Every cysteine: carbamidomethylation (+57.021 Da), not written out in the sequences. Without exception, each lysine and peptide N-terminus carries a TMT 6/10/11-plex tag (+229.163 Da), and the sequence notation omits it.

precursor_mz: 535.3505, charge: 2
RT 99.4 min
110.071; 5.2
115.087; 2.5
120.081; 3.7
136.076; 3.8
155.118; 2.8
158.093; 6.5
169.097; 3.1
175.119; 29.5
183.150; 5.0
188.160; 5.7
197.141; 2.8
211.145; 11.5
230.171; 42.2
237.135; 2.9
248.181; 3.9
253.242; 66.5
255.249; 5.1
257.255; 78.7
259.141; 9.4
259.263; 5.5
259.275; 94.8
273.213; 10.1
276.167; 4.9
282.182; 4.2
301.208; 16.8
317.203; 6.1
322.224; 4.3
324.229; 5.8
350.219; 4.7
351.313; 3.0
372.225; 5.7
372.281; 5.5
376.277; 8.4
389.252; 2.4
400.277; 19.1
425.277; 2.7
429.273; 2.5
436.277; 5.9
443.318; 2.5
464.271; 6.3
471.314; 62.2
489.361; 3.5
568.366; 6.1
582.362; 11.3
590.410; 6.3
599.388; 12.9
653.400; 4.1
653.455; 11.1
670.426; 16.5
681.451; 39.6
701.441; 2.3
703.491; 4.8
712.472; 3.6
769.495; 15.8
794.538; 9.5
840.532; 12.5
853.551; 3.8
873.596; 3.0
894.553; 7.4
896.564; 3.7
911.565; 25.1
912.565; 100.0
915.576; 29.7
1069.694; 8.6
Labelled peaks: 158.09 -> y1-NH3, 175.12 -> y1, 230.17 -> intact tag, 259.14 -> y2-NH3, 273.21 -> a1, 276.17 -> y2, 282.18 -> int(APL), 301.21 -> b1, 324.23 -> int(PLL), 372.23 -> y3-NH3, 372.28 -> a2, 389.25 -> y3, 400.28 -> b2, 425.28 -> int(PLLT), 443.32 -> a3, 471.31 -> b3, 568.37 -> b4, 582.36 -> y5-NH3, 599.39 -> y5, 653.40 -> y6-NH3, 653.46 -> a5, 670.43 -> y6, 681.45 -> b5, 769.50 -> y7, 794.54 -> b6, 1069.69 -> precursor
Peptide candidates: {"AVAPLLTR": "very high"}
Mods: only the fixed ones
Chemical formula: C46[13C]4H89N12[15N]O12
Calculated mass: 1068.6858 Da
Mass error: +0.6 ppm
Share of listed intensity explained: 40%
From protein: Epidermal growth factor receptor kinase substrate 8 (MGAL_10B049922, A0A8B6GM96)
Residues: 356-363
Species: Mytilus galloprovincialis
Measured neutral mass: 1068.686 Da
Residues whose order the peaks leave open: none

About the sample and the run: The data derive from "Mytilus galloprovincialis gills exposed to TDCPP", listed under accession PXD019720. Species sampled: Mytilus galloprovincialis. Digestion protease: trypsin. Run on LTQ Orbitrap Elite.